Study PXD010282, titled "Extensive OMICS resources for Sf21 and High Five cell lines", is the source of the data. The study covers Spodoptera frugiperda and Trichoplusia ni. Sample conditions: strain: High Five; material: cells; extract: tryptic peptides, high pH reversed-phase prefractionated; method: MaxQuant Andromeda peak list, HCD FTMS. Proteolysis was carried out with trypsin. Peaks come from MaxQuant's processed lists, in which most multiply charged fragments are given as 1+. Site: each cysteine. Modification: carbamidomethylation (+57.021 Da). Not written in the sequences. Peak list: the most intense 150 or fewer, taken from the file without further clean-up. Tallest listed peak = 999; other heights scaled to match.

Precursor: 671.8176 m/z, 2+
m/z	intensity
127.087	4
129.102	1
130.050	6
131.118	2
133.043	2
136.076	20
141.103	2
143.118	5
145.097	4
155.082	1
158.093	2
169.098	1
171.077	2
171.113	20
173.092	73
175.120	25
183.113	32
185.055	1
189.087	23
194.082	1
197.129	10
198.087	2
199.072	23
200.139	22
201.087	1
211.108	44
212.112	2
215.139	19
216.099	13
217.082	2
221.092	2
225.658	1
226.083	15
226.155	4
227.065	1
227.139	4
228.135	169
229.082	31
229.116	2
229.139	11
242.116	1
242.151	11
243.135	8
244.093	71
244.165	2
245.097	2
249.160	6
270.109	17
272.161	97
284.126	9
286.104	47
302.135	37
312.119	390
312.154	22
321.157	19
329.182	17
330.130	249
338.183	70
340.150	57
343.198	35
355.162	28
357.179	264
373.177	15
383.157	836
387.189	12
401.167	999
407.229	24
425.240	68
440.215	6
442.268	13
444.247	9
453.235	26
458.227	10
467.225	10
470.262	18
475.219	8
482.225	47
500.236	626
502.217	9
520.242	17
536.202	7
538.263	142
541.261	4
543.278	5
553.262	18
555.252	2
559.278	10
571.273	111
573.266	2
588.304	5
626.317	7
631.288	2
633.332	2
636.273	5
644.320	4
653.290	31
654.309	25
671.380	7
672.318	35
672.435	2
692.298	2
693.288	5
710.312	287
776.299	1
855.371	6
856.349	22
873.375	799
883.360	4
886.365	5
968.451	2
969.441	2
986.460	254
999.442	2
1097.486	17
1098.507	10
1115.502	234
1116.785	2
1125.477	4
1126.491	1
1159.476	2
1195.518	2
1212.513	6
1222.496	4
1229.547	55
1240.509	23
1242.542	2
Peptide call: LNEIYGDAEYR [99%]
Mods: none
Chemical formula: C59H87N15O21
Calculated mass: 1341.6201 Da
Mass error: +0.4 ppm
Share of listed intensity explained: 39%
Bond coverage: 10 of 10
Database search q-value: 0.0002
Protein match: Piwi-like protein Siwi (LOC113497222, A0A7E5VWI4)
Neutral mass: 1341.621 Da
Residues whose order the peaks leave open: none
Peak identities: Y immonium at 136.076, y1-NH3 at 158.093, y1 at 175.120, a2 at 200.139, b2-NH3 at 211.108, b2-NH3 M+1 at 212.112, b2 at 228.135, b2 M+1 at 229.139, GDA internal at 244.093, GDA internal M+1 at 245.097, y2-NH3 at 321.157, a3 at 329.182, y2 at 338.183, b3-NH3 at 340.150, b3 at 357.179, a4 at 442.268, b4-NH3 at 453.235, y3 at 467.225, b4 at 470.262, NEIY internal at 520.242, y4 at 538.263, b5 at 633.332, y5 at 653.290, y6-H2O at 692.298, y6-NH3 at 693.288, y6 at 710.312, y7-H2O at 855.371, y7-NH3 at 856.349, y7 at 873.375, y8-H2O at 968.451, y8-NH3 at 969.441, y8 at 986.460, y9-H2O at 1097.486, y9 at 1115.502, y10-NH3 at 1212.513, y10 at 1229.547